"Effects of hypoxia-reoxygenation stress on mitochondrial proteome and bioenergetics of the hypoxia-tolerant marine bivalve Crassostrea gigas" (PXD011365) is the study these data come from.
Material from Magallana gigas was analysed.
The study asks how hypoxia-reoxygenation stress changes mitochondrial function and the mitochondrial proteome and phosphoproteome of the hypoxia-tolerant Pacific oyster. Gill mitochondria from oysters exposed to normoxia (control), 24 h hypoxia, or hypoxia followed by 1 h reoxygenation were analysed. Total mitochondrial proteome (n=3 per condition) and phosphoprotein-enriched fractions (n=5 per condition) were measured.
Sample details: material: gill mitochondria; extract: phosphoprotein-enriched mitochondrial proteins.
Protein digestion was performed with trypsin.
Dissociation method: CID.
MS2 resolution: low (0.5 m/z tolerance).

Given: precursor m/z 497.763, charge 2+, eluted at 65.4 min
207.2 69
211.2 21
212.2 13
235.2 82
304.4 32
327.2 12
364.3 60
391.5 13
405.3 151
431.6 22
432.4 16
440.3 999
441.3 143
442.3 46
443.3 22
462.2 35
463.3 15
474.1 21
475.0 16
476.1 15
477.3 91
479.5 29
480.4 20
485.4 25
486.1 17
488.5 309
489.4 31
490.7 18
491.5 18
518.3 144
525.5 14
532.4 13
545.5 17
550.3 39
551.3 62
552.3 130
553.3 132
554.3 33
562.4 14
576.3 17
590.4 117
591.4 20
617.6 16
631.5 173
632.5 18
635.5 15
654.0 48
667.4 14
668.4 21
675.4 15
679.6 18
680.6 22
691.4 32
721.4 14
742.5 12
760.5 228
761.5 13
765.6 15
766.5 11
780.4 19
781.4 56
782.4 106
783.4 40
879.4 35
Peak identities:
ion	m/z
y3 +TER	405.3
y4 +L	518.3
y5 +L	631.5
y6 +E	760.5
y7++ +Y	462.2
b2 +AY	235.2
b3 +E	364.3
b4 +L	477.3
b5 +L	590.4
b6 +T	691.4
a2	207.2
precursor-H2O++	488.5
b5 13C	591.4
y5 13C	632.5
y6 13C	761.5
Best match: AYELLTER
Match confidence: 99%
Molecular formula: C44H71N11O15; Theoretical neutral mass: 993.5131 Da; Bonds covered: 6 of 7; From protein: TGS domain-containing protein (A0A8W8KTS4); Location: 320-327